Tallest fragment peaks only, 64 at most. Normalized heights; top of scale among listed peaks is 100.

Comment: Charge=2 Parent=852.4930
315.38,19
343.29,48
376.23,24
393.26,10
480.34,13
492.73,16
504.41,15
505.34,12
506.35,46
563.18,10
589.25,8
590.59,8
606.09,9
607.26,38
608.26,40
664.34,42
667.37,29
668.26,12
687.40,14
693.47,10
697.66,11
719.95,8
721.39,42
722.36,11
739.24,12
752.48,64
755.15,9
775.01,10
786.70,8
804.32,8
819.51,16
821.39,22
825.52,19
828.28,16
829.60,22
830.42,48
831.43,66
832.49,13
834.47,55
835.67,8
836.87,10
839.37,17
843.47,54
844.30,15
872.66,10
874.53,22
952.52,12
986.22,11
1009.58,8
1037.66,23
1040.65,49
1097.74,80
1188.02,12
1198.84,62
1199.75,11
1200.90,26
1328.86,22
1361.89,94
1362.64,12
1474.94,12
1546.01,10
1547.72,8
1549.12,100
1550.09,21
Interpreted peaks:
a1: 315.38
b1: 343.29
y1: 376.23
y2: 504.41
b2: 506.35
b3-H2O: 589.25
b3: 607.26
b4: 664.34
y3: 667.37
y3 iso1: 668.26
y4: 830.42
p-H2O++: 843.47
b6: 874.53
b7: 1037.66
y6: 1040.65
y7: 1097.74
y8: 1198.84
y8 iso1: 1199.75
b9: 1328.86
y9: 1361.89
Hits:
  [TMT6plex]-IYTGPIYYQK[TMT6plex] - 99%
Modified residues: a TMT 6/10/11-plex tag on the N-terminus and a TMT 6/10/11-plex tag on K10; Chemical formula: C77[13C]8H128N14[15N]2O20; Calculated monoisotopic mass: 1702.9700 Da; Error: +0.9 ppm; Share of listed intensity explained: 47%; Bond coverage: 8 of 9; Protein: DNA-directed RNA polymerase subunit beta (PAPYR_2188, A0ABQ8USS4); Taxon: Paratrimastix pyriformis; Specificity: one end was not made by the enzyme

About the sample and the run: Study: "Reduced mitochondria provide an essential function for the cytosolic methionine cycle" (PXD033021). The sample derives from Paratrimastix pyriformis. Recorded for this sample: material: cells; tmt channels: differential centrifugation subcellular fractions (LOPIT). Enzyme: trypsin. Acquisition: CID on Orbitrap Fusion. Expect fragment mass errors of up to 0.5 m/z.